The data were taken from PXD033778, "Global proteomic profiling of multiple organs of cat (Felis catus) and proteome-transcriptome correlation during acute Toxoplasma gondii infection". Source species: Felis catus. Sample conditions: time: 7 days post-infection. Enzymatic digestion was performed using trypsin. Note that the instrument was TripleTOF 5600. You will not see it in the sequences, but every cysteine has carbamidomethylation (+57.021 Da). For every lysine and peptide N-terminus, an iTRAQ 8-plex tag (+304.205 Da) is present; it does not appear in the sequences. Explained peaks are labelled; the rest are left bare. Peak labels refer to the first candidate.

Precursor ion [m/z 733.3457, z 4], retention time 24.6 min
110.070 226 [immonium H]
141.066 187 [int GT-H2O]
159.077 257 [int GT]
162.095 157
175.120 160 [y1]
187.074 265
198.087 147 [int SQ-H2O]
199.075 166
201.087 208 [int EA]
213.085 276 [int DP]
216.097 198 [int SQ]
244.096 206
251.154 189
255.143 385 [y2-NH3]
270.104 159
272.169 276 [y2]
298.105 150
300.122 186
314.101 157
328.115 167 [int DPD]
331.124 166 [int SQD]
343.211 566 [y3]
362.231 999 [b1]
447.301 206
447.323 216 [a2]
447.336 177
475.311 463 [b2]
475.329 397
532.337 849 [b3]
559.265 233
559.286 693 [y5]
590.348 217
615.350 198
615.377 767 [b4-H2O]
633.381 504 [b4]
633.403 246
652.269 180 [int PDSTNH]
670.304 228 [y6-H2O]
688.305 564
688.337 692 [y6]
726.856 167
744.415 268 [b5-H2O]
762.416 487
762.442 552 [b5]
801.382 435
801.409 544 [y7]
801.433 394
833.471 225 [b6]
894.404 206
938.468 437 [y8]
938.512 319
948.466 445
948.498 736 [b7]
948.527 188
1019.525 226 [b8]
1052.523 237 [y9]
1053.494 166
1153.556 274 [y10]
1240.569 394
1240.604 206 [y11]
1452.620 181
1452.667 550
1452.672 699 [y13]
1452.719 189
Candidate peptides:
* GLGTEADAESQDPDSTNHLESEAPR | 99%
Share of listed intensity explained: 62%
Backbone bonds with an ion: 19 of 24
Organism: Felis catus